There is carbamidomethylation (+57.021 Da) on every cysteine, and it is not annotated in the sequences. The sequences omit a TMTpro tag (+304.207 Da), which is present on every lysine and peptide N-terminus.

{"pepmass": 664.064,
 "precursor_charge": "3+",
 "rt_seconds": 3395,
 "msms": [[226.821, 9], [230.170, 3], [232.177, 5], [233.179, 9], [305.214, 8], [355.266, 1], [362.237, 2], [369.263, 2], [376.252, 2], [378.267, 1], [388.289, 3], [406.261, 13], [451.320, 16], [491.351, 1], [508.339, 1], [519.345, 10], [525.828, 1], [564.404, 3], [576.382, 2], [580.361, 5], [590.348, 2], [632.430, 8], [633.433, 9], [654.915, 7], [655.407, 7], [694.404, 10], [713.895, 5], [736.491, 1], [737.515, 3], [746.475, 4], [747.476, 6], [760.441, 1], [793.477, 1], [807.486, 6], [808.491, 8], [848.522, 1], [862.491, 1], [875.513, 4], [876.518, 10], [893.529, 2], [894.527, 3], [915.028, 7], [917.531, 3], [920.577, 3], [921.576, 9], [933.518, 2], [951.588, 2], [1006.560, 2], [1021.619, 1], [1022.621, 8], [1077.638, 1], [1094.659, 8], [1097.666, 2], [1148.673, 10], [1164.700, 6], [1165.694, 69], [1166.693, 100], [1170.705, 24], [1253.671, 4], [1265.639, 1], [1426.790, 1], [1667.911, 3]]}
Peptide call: KPSEFNDIK
ID confidence: strong
Competing matches: none close
Modifications: only the fixed ones | Intensity explained: 10% | Bond coverage: 5 of 8 | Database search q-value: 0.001 | Species: Bdellovibrio bacteriovorus | Precursor neutral mass: 1989.170 Da | Residues whose order the peaks leave open: P2-E4, N6-D7
Peak labels: 451.320 (y1); 564.404 (y2); 793.477 (y4); 1253.671 (y8); 737.515 (b1); 369.263 (b1(2+)); 525.828 (b4(2+)); 1426.790 (b7); 713.895 (b7(2+)); 590.348 (b5-H2O(2+)); 305.214 (intact tag)

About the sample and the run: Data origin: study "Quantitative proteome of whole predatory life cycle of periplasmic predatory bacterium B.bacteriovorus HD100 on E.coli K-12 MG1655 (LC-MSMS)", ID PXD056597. This sample is of Bdellovibrio bacteriovorus HD100 origin. Cell pellets boiled in SDS/DTT, SP3 cleanup, trypsin digestion, TMTpro 18-plex labelling with pooled reference, high-pH reversed-phase prefractionation into 9 pools, nano-LC C18 DDA on Orbitrap with HCD. Sample details: strain: HD100 and K-12 MG1655; material: cell pellet; genotype: wild type; medium: Ca/HEPES buffer. The digestion used trypsin. MS/MS acquired on Orbitrap Fusion Lumos.